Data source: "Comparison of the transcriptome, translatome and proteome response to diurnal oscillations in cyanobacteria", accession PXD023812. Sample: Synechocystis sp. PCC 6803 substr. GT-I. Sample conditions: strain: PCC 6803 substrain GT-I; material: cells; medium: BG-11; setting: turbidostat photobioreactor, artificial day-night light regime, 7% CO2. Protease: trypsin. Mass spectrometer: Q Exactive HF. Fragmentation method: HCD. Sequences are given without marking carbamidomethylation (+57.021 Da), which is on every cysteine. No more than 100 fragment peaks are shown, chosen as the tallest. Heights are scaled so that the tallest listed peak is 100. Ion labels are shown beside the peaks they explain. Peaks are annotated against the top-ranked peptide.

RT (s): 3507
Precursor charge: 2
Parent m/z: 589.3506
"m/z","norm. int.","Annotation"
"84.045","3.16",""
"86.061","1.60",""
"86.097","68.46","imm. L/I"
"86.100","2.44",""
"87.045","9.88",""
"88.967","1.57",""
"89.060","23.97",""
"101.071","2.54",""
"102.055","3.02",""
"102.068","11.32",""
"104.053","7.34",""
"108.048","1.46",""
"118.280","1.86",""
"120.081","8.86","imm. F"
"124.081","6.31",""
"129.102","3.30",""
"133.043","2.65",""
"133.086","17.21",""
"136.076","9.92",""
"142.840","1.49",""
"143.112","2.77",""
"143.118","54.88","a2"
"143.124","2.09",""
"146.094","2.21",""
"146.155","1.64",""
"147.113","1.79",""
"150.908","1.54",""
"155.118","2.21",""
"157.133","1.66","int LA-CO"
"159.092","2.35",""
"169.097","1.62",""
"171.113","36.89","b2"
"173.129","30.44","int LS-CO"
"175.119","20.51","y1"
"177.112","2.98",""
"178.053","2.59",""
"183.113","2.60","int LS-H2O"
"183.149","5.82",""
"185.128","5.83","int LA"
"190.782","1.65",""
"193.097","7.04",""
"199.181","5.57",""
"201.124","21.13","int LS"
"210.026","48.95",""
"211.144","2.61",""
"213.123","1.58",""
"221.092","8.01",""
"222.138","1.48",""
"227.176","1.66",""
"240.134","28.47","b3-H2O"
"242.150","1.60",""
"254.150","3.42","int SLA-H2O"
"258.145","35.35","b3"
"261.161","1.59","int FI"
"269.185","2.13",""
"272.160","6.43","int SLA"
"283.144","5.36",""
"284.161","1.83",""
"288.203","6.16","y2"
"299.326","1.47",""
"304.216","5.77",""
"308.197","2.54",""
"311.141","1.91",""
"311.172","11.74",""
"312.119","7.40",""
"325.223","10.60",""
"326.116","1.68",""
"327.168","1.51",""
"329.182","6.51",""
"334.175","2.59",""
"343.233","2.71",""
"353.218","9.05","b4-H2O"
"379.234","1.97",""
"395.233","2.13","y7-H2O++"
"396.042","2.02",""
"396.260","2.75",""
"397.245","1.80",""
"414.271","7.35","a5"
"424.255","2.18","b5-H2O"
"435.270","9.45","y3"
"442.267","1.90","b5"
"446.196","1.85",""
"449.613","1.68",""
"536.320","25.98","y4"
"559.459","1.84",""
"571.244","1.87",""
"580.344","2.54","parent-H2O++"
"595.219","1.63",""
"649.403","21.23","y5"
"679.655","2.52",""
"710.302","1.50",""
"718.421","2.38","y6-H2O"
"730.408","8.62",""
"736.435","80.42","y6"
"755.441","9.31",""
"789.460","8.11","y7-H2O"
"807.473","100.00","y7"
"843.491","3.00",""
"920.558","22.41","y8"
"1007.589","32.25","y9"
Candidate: GLSLASLTFIR
Confidence: 0.99
PTMs: none
Chemical formula: C54H92N14O15
Calculated mass: 1176.6867 Da
Error: -0.0 ppm
Bonds covered: 9 of 10
Species: Synechocystis sp.
Residues the ladder does not order: G1-L2